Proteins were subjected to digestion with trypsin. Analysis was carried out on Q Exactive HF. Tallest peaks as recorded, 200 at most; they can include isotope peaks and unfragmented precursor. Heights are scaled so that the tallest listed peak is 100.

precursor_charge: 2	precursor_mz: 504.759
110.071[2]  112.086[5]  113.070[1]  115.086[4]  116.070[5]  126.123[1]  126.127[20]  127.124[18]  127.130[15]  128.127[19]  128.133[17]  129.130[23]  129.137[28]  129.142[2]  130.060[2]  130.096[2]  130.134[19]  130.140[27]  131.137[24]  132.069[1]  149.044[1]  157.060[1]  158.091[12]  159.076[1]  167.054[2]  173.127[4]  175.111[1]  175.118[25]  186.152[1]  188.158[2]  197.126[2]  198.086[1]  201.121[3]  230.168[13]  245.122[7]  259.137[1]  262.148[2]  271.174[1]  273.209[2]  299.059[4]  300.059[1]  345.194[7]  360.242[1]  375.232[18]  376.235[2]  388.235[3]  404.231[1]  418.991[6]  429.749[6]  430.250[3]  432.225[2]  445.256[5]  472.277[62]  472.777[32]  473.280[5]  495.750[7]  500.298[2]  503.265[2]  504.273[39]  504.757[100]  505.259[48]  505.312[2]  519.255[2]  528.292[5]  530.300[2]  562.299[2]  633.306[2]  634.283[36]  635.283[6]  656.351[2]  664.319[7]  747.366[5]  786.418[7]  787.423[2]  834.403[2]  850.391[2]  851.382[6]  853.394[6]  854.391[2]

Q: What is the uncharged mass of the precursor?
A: 1007.503 Da, from (m/z − 1.00728) × 2.

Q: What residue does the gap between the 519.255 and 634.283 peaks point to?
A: The residue mass of aspartate (D) is 115.027, which matches the gap of 115.028.

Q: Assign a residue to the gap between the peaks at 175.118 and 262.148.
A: Here the gap is 87.030, a match for serine (S) with its residue mass of 87.032.

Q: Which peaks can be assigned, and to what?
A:
175.118,y1+ +R
262.148,y2+ +S
375.232,y3+ +I
664.319,y6+ +SSD
345.194,b1+ +[TMT6plex]-D
432.225,b2+ +S
519.255,b3+ +S
634.283,b4+ +D
747.366,b5+ +I
834.403,b6+ +S
158.091,y1-NH3+
245.122,y2-NH3+
404.231,a2+
495.750,parent-H2O++
504.757,parent++
173.127,internal IS-CO
201.121,internal IS
112.086,imm(R-NH3)
230.168,cleaved tag
126.123,reporter
126.127,reporter
127.124,reporter
127.130,reporter
128.127,reporter
128.133,reporter
129.130,reporter
129.137,reporter
129.142,reporter
130.134,reporter
130.140,reporter
131.137,reporter
376.235,y3+ isotope
505.259,parent++ isotope
635.283,b4+ isotope

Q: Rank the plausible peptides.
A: [TMT6plex]-DSSDISR (secure, 99%)

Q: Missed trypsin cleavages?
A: Zero missed sites.

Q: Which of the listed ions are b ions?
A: b1, b2, b3, b4, b5 and b6.